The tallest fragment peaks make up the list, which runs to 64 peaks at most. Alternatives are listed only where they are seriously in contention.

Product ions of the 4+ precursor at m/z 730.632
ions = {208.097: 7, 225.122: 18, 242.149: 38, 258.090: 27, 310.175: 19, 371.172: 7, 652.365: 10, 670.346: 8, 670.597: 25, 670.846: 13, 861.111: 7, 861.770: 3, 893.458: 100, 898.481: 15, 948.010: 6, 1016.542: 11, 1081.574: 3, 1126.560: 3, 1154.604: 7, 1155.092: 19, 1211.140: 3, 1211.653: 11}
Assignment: LQPC(cam)IFEHVYLARPDSIIDGVSVYK [90%]
Modified residues: carbamidomethylation on C4
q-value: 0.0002
From protein: Amidophosphoribosyltransferase (purF, Q88LD5)
Protein positions: 248-272
Fragment ions:
mz,ion
225.122,b2-NH3
242.149,b2
258.090,int. PC(cam)
310.175,y2
371.172,int. PC(cam)I
652.365,y6
670.346,y23++++
861.111,y22+++
893.458,y23+++
898.481,y16++
948.010,y17++
1016.542,y18++
1154.604,y20++
1211.140,y21++

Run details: Origin (species): Pseudomonas putida KT2440. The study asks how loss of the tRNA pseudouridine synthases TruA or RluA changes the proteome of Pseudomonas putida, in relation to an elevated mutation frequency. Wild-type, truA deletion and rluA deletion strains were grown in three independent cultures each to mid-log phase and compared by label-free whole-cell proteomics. Cleavage enzyme: trypsin. Measurements were performed with LTQ Orbitrap XL as the instrument.